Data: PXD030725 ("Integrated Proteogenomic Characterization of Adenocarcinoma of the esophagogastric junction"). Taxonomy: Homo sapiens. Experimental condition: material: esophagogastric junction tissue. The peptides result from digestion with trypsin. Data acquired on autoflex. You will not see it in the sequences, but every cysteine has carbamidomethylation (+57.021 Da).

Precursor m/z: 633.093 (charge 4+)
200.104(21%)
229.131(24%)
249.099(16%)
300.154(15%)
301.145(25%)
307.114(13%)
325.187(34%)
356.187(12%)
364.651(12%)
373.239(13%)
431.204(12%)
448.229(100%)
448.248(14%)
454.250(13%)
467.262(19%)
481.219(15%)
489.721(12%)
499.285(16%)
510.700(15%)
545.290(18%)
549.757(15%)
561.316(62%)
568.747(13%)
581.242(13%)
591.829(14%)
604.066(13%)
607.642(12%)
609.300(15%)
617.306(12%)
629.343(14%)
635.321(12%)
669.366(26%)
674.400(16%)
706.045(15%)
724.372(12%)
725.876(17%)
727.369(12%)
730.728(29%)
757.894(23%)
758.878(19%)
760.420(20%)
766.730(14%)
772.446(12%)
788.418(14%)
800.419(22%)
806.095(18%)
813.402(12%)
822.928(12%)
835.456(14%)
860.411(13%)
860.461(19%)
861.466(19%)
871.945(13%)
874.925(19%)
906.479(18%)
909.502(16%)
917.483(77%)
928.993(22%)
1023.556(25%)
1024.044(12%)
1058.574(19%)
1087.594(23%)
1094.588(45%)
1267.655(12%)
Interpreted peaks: 448.229 (y4+), 561.316 (y5+), 674.400 (y6+), 860.461 (y8+), 917.483 (y9+), 1087.594 (y11+), 669.366 (y13++), 1058.574 (y20++), 706.045 (y20+++), 806.095 (y23+++), 835.456 (b16++), 229.131 (y2-NH3+), 431.204 (y4-NH3+), 591.829 (y12-H2O++), 325.187 (b3-H2O+), 467.262 (b5-H2O+), 300.154 (internal-AVE), 861.466 (y8+ 13C)
Best candidate: LTQAAVETHLQHLGIGGELIMAAR
How sure: 0.90
Theoretical neutral mass: 2528.3533 Da | Intensity explained: 41% | Bonds covered: 9 of 23 | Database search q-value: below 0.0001 | Neutral mass: 2528.343 Da | Residues whose order the peaks leave open: T2-A4, A5-Q11, H12-L13, G14-I15, G17-E18, M21-R24